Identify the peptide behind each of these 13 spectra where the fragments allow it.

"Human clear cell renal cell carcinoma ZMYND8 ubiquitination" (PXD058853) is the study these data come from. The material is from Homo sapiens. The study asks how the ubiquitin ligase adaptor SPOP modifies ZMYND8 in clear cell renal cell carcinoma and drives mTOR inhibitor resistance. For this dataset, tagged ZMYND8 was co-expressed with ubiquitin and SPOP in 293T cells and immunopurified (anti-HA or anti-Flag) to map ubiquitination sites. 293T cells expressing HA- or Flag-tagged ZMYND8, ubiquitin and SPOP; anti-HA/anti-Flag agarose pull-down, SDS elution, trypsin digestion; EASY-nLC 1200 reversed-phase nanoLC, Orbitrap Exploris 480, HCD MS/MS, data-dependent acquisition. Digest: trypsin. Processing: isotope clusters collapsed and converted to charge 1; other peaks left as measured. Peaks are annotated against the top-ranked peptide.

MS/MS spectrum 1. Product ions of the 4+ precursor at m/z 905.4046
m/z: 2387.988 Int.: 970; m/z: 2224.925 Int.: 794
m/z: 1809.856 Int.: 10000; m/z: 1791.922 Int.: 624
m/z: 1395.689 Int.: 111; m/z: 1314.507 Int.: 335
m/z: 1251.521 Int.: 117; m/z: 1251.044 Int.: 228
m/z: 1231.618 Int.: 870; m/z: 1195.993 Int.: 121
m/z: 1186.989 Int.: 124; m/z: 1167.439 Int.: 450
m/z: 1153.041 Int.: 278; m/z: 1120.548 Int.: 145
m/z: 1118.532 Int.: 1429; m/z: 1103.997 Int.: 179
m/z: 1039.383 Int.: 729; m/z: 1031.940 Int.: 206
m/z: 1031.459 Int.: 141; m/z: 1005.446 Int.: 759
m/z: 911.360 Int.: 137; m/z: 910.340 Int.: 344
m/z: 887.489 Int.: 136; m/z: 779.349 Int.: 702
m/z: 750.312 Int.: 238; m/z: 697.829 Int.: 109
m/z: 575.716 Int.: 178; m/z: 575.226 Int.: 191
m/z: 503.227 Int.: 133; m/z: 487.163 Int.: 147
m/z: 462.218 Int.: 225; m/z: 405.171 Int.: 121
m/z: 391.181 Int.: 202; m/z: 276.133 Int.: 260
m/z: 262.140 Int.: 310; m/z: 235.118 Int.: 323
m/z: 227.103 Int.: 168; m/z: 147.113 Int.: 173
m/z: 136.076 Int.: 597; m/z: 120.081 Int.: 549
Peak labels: y1 +K at 147.113 | y2 +D at 262.140 | y3 +E at 391.181 | y4 +A at 462.218 | y6 +C[Carbamidomethyl]Q at 750.312 | y7 +C[Carbamidomethyl] at 910.340 | y8 +E at 1039.383 | y9 +Q at 1167.439 | y10 +F at 1314.507 | y18 at 2224.925 | y19 +Y at 2387.988 | y20++ +L at 1251.044 | b2 +HP at 235.118 | b6 at 779.349 | b8 +PE at 1005.446 | b8++ at 503.227 | b9 +L at 1118.532 | b10 +L at 1231.618 | b19++ at 1153.041 | y9-H2O++ at 575.226 | y9-NH3++ at 575.716 | int PE at 227.103 | int FQ at 276.133 | Imm-F at 120.081 | Imm-Y at 136.076
Likeliest peptide: HPYFYAPELLYYANKYN[Deamidated]GVFQEC[Carbamidomethyl]C[Carbamidomethyl]QAEDK, probability 80%; or HPYFYAPELLYYAN[Deamidated]KYNGVFQEC[Carbamidomethyl]C[Carbamidomethyl]QAEDK, probability 15%
The fragments leave the site open.
Measured neutral mass: 3617.589 Da

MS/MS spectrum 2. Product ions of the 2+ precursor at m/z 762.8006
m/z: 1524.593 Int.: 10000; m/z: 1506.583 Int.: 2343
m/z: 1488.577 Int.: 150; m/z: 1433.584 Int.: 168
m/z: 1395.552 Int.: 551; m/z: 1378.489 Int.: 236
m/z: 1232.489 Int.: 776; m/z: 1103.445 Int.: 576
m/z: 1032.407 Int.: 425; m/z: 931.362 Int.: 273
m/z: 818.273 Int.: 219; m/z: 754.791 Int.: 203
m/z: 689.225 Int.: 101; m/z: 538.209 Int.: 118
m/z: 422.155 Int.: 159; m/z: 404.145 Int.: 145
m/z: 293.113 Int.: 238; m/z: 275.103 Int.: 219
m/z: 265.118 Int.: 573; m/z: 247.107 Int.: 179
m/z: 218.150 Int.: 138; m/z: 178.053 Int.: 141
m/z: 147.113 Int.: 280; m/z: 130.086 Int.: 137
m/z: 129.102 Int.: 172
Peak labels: no assignments
Likeliest peptide: no confident match
Measured neutral mass: 1523.587 Da

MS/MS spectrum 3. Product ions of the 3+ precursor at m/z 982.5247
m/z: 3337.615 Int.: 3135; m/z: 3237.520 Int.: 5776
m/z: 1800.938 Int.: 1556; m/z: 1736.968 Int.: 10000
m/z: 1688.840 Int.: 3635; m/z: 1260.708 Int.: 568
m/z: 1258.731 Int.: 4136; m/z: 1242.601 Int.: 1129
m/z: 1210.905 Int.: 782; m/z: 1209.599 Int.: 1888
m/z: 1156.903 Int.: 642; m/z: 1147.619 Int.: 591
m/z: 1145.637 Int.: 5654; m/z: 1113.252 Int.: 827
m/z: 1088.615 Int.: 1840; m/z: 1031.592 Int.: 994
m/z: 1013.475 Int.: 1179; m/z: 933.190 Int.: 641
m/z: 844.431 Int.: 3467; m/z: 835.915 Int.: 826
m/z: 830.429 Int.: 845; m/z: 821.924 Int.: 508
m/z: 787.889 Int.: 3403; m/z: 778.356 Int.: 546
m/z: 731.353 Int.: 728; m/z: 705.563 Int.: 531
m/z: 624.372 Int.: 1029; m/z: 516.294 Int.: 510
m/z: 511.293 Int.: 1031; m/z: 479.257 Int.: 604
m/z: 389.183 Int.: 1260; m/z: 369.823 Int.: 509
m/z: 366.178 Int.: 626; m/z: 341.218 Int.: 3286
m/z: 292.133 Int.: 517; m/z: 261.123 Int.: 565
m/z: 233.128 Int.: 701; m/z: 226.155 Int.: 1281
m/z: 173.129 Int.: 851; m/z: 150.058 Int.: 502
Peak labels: y3 +PPK at 341.218 | y9 at 1031.592 | y9++ at 516.294 | y10 +G at 1088.615 | y11 +G at 1145.637 | y12 +L at 1258.731 | y17 at 1736.968 | b6 at 624.372 | b12 at 1209.599 | b16++ at 787.889 | b17++ +I at 844.431 | b18 +L at 1800.938 | y2-H2O at 226.155 | b17-NH3++ at 835.915 | int PPGN at 366.178
Likeliest peptide: IPKPSTPPGSSC[Carbamidomethyl]PPGNILGGPSVFIFPPK, probability 90%
Elemental formula: C137H213N33O37S
Calculated monoisotopic mass: 2944.5521 Da
Explained intensity: 59%
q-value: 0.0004
Measured neutral mass: 2944.552 Da

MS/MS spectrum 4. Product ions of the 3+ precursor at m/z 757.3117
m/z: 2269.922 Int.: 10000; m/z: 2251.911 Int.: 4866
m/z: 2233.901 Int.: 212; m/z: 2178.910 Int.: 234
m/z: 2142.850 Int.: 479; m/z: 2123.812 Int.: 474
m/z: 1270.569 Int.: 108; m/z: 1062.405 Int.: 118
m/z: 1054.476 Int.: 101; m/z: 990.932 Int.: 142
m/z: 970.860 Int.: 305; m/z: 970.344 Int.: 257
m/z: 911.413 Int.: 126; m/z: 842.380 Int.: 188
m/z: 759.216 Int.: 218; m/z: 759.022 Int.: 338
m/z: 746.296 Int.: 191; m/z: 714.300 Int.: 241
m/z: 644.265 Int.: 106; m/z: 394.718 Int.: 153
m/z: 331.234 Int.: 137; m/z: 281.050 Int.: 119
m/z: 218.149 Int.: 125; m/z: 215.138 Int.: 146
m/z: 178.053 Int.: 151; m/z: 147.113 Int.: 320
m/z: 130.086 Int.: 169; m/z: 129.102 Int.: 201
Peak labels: y1 +K at 147.113 | y2 +A at 218.149 | y3 +L at 331.234 | y7++ at 394.718 | y15++ at 842.380 | y17++ +C[Carbamidomethyl]H at 990.932 | y18+++ +C[Carbamidomethyl] at 714.300 | b6 at 759.216 | b16++ at 970.344 | b18 +LA at 2123.812 | b18++ at 1062.405 | y1-H2O at 129.102 | y1-NH3 at 130.086 | prec at 2269.922
Likeliest peptide: EC[Carbamidomethyl]C[Carbamidomethyl]HGDLLEC[Carbamidomethyl]ADDRADLAK with a sodium ion in place of a proton (+21.982 Da) (unlocalised), probability 40%; or anything else, probability 60%
Measured neutral mass: 2268.913 Da

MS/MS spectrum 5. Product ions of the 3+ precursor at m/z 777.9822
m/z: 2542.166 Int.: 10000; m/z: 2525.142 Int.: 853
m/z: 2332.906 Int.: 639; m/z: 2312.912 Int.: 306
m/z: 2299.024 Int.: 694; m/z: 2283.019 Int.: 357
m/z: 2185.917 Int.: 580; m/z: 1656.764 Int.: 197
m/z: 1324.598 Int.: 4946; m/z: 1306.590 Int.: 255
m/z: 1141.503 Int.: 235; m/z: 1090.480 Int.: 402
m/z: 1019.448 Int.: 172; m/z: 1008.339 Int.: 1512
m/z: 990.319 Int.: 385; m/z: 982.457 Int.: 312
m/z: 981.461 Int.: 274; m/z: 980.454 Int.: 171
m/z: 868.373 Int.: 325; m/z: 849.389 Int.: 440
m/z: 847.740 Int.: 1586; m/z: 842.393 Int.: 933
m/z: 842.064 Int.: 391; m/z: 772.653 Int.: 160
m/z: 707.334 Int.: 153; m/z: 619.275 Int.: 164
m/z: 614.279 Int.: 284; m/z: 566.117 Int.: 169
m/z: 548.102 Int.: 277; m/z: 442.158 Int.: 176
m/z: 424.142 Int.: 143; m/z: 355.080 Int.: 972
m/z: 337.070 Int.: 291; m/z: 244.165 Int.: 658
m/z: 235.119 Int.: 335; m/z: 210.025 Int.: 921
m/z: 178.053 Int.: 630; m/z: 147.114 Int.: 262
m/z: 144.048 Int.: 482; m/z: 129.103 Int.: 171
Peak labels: y1 +K at 147.114 | y8 at 1019.448 | y9 +A at 1090.480 | y10++ +H at 614.279 | y11 +P at 1324.598 | b8 at 1008.339 | y1-H2O at 129.103 | y7-NH3 at 842.393 | y11-H2O at 1306.590 | b8-H2O at 990.319
Likeliest peptide: EEC[Carbamidomethyl]C[Carbamidomethyl]AKDDPHAC[Carbamidomethyl]YSTVFDK, probability 90%
Elemental formula: C96H142N26O36S3
Calculated monoisotopic mass: 2330.9242 Da
Explained intensity: 29%
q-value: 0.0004
Measured neutral mass: 2330.925 Da
Termini: one end was not made by the enzyme

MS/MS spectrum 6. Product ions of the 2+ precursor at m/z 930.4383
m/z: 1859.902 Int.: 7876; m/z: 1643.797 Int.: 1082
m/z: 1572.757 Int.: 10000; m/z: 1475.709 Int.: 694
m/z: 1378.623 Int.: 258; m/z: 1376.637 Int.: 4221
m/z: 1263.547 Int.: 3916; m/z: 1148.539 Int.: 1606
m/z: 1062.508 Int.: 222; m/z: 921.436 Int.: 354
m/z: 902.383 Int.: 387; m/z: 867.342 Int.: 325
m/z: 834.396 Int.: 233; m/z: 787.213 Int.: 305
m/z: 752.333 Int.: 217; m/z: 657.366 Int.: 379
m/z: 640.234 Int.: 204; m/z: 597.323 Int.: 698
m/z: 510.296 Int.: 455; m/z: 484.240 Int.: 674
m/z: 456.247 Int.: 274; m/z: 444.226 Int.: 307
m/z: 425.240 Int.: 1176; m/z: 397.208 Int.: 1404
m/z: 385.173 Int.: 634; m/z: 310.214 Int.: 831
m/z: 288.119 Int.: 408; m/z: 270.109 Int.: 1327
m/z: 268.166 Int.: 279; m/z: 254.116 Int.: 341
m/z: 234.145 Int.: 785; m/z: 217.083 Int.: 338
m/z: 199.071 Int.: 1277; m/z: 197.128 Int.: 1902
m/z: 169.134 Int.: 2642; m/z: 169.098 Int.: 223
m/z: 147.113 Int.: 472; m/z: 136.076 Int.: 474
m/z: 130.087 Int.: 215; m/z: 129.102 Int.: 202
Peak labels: y1 +K at 147.113 | y2 +S at 234.145 | y3 +Y at 397.208 | y4 +I at 510.296 | y5 +F at 657.366 | y10 at 1148.539 | y11 +D at 1263.547 | y12 +L at 1376.637 | y13 +V at 1475.709 | y14 +P at 1572.757 | y15 +A at 1643.797 | b2 +DT at 217.083 | b3 +A at 288.119 | b4 +P at 385.173 | b5 +V at 484.240 | b6 +L at 597.323 | y1-H2O at 129.102 | y1-NH3 at 130.087 | b2-H2O at 199.071 | b3-H2O at 270.109 | a5 at 456.247 | prec-H2O++ at 921.436 | int AP at 169.098 | int PV-CO at 169.134 | int PV at 197.128 | int APV at 268.166 | int PVL at 310.214 | int PVLD at 425.240 | Imm-Y at 136.076
Likeliest peptide: DTAPVLDSD[Dehydrated]GSYFIYSK, probability 45%; or DTAPVLDS[Dehydrated]DGSYFIYSK, probability 20%; or DTAPVLDSDGS[Dehydrated]YFIYSK, probability 20%; or anything else, probability 15%
The fragments leave the site open.
Measured neutral mass: 1858.862 Da

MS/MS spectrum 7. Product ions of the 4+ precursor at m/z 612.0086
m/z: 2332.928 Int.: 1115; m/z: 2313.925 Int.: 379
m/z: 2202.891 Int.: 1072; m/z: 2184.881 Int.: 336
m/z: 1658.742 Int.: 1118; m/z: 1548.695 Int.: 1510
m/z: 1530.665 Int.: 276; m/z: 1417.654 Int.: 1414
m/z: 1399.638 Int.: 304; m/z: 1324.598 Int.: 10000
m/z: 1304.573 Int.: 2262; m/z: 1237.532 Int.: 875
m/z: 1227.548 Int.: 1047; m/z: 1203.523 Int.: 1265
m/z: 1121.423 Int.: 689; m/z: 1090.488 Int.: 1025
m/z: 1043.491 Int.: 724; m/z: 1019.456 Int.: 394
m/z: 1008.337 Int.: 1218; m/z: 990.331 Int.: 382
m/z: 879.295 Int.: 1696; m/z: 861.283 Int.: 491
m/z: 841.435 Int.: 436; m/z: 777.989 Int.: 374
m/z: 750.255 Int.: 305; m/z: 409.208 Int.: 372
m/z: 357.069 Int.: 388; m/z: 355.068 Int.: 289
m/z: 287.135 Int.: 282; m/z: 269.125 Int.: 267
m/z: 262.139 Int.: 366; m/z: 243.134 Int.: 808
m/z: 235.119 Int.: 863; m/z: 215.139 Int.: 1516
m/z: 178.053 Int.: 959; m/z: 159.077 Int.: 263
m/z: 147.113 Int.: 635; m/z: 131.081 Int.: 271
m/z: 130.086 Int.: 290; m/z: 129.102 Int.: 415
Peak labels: y1 +K at 147.113 | y2 +D at 262.139 | y3 +F at 409.208 | y8 at 1019.456 | y9 +A at 1090.488 | y10 +H at 1227.548 | y11 +P at 1324.598 | y18 at 2202.891 | y19+++ +E at 777.989 | b2 +LE at 243.134 | b9 at 1121.423 | y1-H2O at 129.102 | y1-NH3 at 130.086 | y18-H2O at 2184.881 | y19-H2O at 2313.925 | a2 at 215.139 | int PH at 235.119
Likeliest peptide: LEEC[Carbamidomethyl]C[Carbamidomethyl]AKDDPHAC[Carbamidomethyl]YSTVFDK, probability 90%
Elemental formula: C102H153N27O37S3
Calculated monoisotopic mass: 2444.0083 Da
Explained intensity: 53%
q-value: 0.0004
Measured neutral mass: 2444.005 Da
Termini: one end was not made by the enzyme

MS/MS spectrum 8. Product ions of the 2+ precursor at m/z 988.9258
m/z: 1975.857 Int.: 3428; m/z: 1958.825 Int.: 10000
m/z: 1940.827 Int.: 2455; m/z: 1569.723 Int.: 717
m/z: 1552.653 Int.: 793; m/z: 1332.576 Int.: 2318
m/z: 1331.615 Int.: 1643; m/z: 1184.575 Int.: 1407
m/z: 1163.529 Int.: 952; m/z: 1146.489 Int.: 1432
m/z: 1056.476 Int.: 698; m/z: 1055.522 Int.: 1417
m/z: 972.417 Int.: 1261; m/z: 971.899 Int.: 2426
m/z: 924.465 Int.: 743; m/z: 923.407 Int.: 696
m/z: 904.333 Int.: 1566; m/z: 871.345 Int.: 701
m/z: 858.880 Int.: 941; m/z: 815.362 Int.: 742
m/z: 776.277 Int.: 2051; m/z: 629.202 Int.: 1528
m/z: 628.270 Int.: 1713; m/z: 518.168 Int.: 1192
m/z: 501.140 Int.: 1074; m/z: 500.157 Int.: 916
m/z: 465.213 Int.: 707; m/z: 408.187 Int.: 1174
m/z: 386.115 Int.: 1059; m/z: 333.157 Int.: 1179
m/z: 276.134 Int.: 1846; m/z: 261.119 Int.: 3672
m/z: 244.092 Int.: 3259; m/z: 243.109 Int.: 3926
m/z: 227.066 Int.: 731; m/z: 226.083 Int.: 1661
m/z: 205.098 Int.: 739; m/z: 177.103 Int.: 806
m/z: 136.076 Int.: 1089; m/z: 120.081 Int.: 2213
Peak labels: y2 +QN at 261.119 | y3 +F at 408.187 | y4 +G at 465.213 | y5 +Y at 628.270 | y9 at 1055.522 | y10 +E at 1184.575 | y11 +F at 1331.615 | b2 +QN at 243.109 | b4 +C[Carbamidomethyl]D at 518.168 | b9 at 1163.529 | b14++ at 858.880 | y2-NH3 at 244.092 | b2-NH3 at 226.083 | b3-NH3 at 386.115 | b4-H2O at 500.157 | b4-NH3 at 501.140 | b5-NH3 at 629.202 | b6-NH3 at 776.277 | b7-H2O at 904.333 | b9-NH3 at 1146.489 | b11-NH3 at 1332.576 | b13-NH3 at 1552.653 | int GF-CO at 177.103 | int GF at 205.098 | int QF at 276.134 | int GFQ at 333.157 | Imm-F at 120.081 | Imm-Y at 136.076
Likeliest peptide: QNC[Carbamidomethyl]DQFEKLGEYGFQN, probability 99%
Elemental formula: C85H121N23O30S
Calculated monoisotopic mass: 1975.8370 Da
Explained intensity: 64%
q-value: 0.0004
Measured neutral mass: 1975.837 Da
Termini: one end was not made by the enzyme

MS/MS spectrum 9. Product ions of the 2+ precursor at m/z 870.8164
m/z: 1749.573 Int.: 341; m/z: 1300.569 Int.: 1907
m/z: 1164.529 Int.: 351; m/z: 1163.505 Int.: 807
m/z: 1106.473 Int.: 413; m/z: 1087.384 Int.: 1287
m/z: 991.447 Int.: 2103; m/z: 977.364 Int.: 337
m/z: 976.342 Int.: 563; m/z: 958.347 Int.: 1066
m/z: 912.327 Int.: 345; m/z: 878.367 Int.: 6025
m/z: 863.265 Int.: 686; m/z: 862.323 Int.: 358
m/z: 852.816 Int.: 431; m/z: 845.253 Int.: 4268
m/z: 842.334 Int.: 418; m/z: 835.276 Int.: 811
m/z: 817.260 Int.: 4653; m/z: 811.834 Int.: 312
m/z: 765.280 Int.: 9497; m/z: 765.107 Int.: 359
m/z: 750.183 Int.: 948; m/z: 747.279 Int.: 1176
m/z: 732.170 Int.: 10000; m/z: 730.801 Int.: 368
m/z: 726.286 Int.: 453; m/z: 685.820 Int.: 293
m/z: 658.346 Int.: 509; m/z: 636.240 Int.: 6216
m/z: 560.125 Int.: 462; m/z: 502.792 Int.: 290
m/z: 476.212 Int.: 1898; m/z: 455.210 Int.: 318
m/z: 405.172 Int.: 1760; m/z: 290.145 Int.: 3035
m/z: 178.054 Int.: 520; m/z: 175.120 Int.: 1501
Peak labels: y1 +R at 175.120 | y2 +D at 290.145 | y3 +D at 405.172 | y4 +A at 476.212 | y5 +C[Carbamidomethyl] at 636.240 | y6 +E at 765.280 | y7 +L at 878.367 | y8 +L at 991.447 | y9 +D at 1106.473 | y10 +G at 1163.505 | y11 +H at 1300.569 | y12++ +C[Carbamidomethyl] at 730.801 | b6 at 750.183 | b7 +L at 863.265 | b8 +L at 976.342 | y6-H2O at 747.279 | b4-H2O at 560.125 | b6-H2O at 732.170 | b7-H2O at 845.253 | b8-H2O at 958.347 | b9-H2O at 1087.384 | a7 at 835.276
Likeliest peptide: EC[Trioxidation]C[Carbamidomethyl]HGDLLEC[Carbamidomethyl]ADDR, probability 90%
Elemental formula: C64H101N21O30S3
Calculated monoisotopic mass: 1739.6185 Da
Explained intensity: 85%
Measured neutral mass: 1739.618 Da

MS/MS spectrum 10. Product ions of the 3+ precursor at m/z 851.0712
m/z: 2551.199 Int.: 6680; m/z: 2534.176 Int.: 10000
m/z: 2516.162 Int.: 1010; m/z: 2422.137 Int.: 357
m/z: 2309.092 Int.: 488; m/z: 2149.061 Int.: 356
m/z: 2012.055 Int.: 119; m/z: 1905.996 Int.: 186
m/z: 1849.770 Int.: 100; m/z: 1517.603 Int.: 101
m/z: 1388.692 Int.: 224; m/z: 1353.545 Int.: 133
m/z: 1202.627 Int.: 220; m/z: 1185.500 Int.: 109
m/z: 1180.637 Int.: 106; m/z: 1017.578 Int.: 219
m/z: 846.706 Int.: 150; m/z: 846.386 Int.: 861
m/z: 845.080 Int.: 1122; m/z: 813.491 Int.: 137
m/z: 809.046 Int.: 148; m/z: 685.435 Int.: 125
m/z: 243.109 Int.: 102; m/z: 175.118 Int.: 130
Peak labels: y1 +R at 175.118 | y6 at 685.435 | y7 +Q at 813.491 | y9 +GF at 1017.578 | y10 +Y at 1180.637 | y16 at 1905.996 | y18 +DQ at 2149.061 | y19 +C[Carbamidomethyl] at 2309.092 | b2 +QN at 243.109 | b9 at 1185.500 | b11-H2O at 1353.545 | b12-NH3 at 1517.603 | prec at 2551.199
Likeliest peptide: QNC[Carbamidomethyl]DQFEKLGEYGFQNALIVR plus a sodium ion in place of a proton (+21.982 Da), site not determined, probability 40%; or anything else, probability 60%
Measured neutral mass: 2550.192 Da

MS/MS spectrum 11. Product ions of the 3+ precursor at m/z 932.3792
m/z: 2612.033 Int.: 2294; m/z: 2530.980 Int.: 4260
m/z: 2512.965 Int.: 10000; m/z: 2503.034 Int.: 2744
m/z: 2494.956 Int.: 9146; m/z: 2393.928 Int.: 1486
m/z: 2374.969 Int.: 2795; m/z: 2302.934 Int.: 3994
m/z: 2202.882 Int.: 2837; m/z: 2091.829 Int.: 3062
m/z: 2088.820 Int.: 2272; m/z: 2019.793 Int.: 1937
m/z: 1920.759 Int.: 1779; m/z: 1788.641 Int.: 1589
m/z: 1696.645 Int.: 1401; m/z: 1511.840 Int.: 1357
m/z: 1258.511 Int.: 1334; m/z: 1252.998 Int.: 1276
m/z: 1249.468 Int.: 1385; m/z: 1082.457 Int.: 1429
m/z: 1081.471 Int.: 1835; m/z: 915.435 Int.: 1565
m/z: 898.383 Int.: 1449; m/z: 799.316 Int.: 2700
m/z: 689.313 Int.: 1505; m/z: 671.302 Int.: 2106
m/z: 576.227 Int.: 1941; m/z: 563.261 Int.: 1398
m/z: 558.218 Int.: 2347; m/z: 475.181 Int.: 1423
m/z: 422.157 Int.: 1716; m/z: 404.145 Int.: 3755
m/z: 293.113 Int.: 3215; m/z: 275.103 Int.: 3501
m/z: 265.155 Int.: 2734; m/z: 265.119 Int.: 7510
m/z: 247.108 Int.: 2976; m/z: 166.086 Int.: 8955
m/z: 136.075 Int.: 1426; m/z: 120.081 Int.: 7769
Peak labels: y1 +F at 166.086 | y2 +V at 265.155 | y9 at 1081.471 | y17 at 2088.820 | y19 +TL at 2302.934 | y21 +EA at 2503.034 | b2 +EY at 293.113 | b3 +E at 422.157 | b17 at 2019.793 | b21 at 2530.980 | b2-H2O at 275.103 | b3-H2O at 404.145 | b4-H2O at 475.181 | b5-H2O at 576.227 | b6-H2O at 689.313 | b14-H2O at 1696.645 | b21-H2O at 2512.965 | b22-H2O at 2612.033 | a2 at 265.119 | Imm-F at 120.081 | Imm-Y at 136.075
Likeliest peptide: EYEATLEEC[Carbamidomethyl]C[Carbamidomethyl]AKDDPHAC[Carbamidomethyl]YSTVF, probability 90%
Elemental formula: C118H171N29O44S3
Calculated monoisotopic mass: 2794.1197 Da
Explained intensity: 63%
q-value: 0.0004
Measured neutral mass: 2794.116 Da
Termini: one end was not made by the enzyme

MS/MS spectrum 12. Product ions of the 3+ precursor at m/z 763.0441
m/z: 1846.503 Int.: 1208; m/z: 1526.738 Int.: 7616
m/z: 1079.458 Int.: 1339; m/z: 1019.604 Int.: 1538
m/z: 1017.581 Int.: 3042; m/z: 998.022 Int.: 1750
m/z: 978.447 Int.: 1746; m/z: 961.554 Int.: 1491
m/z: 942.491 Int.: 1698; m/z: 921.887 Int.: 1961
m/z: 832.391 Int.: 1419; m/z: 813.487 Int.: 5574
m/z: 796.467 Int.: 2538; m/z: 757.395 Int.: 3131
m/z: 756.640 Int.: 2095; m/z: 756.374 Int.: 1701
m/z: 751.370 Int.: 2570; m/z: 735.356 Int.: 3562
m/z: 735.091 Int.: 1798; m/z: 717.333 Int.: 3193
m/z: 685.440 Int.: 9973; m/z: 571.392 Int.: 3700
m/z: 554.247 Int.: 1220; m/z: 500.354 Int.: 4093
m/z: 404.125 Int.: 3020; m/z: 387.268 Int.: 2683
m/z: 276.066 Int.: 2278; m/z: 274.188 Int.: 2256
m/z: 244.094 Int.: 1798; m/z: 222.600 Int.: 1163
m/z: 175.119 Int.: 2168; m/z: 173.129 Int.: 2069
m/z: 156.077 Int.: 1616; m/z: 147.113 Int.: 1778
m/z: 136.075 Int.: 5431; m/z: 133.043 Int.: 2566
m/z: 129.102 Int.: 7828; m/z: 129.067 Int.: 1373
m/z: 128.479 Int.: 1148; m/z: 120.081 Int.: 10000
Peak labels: y1 +R at 175.119 | y2 +V at 274.188 | y3 +I at 387.268 | y4 +L at 500.354 | y5 +A at 571.392 | y6 +N at 685.440 | y7 +Q at 813.487 | y9 +GF at 1017.581 | y16++ at 942.491 | b2 +C[Carbamidomethyl]D at 276.066 | b3 +Q at 404.125 | b8 at 978.447 | b9++ +E at 554.247 | y7-NH3 at 796.467 | y17-NH3++ at 998.022 | a1 at 133.043 | int DQ at 244.094 | Imm-F at 120.081 | Imm-Y at 136.075
Likeliest peptide: C[Carbamidomethyl]DQFEKLGEYGFQNALIVR, probability 99%
Elemental formula: C102H155N27O31S
Calculated monoisotopic mass: 2286.1103 Da
Explained intensity: 57%
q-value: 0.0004
Measured neutral mass: 2286.110 Da
Termini: one end was not made by the enzyme

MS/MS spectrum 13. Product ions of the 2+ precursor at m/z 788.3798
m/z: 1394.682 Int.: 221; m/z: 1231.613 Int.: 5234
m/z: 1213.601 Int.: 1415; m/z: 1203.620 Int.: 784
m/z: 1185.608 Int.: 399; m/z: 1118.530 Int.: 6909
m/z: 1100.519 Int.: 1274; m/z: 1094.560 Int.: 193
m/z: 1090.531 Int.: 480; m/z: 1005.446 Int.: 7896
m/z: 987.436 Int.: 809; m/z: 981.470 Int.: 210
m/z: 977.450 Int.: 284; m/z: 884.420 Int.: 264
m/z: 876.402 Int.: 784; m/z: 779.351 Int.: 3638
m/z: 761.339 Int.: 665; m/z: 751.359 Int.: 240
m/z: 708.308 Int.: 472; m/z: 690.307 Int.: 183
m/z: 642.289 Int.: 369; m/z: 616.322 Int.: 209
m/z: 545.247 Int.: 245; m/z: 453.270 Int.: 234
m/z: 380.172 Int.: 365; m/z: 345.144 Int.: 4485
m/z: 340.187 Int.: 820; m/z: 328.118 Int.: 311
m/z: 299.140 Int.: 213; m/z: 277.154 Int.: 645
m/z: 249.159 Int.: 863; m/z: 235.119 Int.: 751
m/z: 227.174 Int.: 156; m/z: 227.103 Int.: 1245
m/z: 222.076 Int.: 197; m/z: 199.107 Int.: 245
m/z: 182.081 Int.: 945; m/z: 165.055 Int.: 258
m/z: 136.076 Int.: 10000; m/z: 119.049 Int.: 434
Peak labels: y1 +Y at 182.081 | y2 +Y at 345.144 | b2 +HP at 235.119 | b4 +YF at 545.247 | b5 +Y at 708.308 | b6 +A at 779.351 | b7 +P at 876.402 | b8 +E at 1005.446 | b9 +L at 1118.530 | b10 +L at 1231.613 | b11 +Y at 1394.682 | b3-H2O at 380.172 | b5-H2O at 690.307 | b6-H2O at 761.339 | b8-H2O at 987.436 | b9-H2O at 1100.519 | b10-H2O at 1213.601 | a6 at 751.359 | a8 at 977.450 | a9 at 1090.531 | a10 at 1203.620 | int PE-CO at 199.107 | int PE at 227.103 | int LL at 227.174 | int LY-CO at 249.159 | int LY at 277.154 | int PEL at 340.187 | int PELL at 453.270 | int PYFYA at 642.289 | Imm-Y at 136.076
Likeliest peptide: HPYFYAPELLYY, probability 99%
Elemental formula: C81H102N14O19
Calculated monoisotopic mass: 1574.7446 Da
Explained intensity: 95%
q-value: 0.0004
Measured neutral mass: 1574.745 Da
Termini: one end was not made by the enzyme